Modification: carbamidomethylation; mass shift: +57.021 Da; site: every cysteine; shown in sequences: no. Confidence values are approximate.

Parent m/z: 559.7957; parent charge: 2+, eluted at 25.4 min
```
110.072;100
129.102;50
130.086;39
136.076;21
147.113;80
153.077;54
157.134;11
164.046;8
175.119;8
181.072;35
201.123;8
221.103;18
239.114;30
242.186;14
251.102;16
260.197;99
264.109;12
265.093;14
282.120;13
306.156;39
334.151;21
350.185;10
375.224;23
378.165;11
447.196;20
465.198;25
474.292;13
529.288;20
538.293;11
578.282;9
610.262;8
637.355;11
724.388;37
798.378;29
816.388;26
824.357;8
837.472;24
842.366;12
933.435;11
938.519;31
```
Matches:
1) (+43.01)-HTLSYVDIK - 90%
Chemical formula: C50H79N13O16
Precursor mass error: +0.1 ppm
Share of listed intensity explained: 70%
Protein's organism: Mus musculus
Order taken from the database: none
Fragment matches: imm(H) = 110.072 | y1-H2O = 129.102 | y1-NH3 = 130.086 | imm(Y) = 136.076 | y1 = 147.113 | a1 = 153.077 | b1 = 181.072 | internal-LS = 201.123 | y2-H2O = 242.186 | internal-SY = 251.102 | y2 = 260.197 | b2-H2O = 264.109 | b2 = 282.120 | y3 = 375.224 | internal-YVD = 378.165 | internal-SYVD = 465.198 | y4 = 474.292 | y5 = 637.355 | y6 = 724.388 | y7 = 837.472 | y8 = 938.519

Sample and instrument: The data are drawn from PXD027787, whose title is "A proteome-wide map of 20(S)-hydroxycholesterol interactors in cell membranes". Material from Mus musculus was analysed. Experimental condition: strain: NIH3T3; material: cell lysate; extract: biotinylated 20(S)-hydroxycholesterol probe pulldown. The sample was digested using trypsin. Fragmentation = HCD.